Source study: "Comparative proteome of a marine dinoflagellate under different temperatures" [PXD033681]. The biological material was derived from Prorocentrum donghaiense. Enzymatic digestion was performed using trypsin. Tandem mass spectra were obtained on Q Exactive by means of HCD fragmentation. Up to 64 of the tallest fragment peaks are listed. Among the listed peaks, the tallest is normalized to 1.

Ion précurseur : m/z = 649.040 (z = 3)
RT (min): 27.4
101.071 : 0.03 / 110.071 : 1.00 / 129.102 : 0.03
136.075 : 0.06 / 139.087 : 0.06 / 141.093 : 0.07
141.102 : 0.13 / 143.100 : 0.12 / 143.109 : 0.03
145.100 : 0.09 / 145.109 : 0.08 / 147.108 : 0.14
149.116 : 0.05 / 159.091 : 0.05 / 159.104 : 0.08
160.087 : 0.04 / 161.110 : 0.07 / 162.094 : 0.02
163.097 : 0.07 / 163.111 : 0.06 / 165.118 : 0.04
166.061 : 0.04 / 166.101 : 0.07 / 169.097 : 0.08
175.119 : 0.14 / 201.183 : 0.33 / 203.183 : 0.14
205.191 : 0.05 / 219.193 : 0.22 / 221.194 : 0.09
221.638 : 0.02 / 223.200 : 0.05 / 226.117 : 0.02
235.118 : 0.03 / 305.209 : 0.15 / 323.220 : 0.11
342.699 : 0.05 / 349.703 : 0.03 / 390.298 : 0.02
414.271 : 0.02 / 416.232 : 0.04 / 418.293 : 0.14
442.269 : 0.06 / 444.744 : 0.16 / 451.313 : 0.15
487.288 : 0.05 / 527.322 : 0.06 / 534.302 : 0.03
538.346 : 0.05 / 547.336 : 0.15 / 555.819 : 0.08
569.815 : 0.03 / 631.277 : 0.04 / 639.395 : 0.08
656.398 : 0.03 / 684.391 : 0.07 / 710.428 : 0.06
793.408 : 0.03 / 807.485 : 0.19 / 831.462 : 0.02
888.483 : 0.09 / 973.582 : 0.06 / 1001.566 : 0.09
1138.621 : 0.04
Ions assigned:
mz,ion
451.313,y1
538.346,y2
639.395,y3
710.428,y4
807.485,y5
418.293,b1
547.336,b2
684.391,b3
342.699,b3^2
831.462,b4
416.232,b4^2
888.483,b5
444.744,b5^2
1001.566,b6
1138.621,b7
569.815,b7^2
390.298,a1
656.398,a3
141.102,internal-PA-CO
169.097,internal-PA
235.118,internal-HP
110.071,immonium H
305.209,cleaved tag
Putative IDs:
* (itraq8)-LEHFGLHPATSK(itraq8) [0.99]
Modified residues: an iTRAQ 8-plex tag on the N-terminus and an iTRAQ 8-plex tag on K12 | Calculated monoisotopic mass: 1944.1043 Da | Bonds covered: 11 of 11 | Protein: 3,4-dihydroxy-2-butanone 4-phosphate synthase (PCOR1329_LOCUS33363, A0ABN9SWX6) | Location: 58-69 | Precursor neutral mass: 1944.098 Da | Order taken from the database: none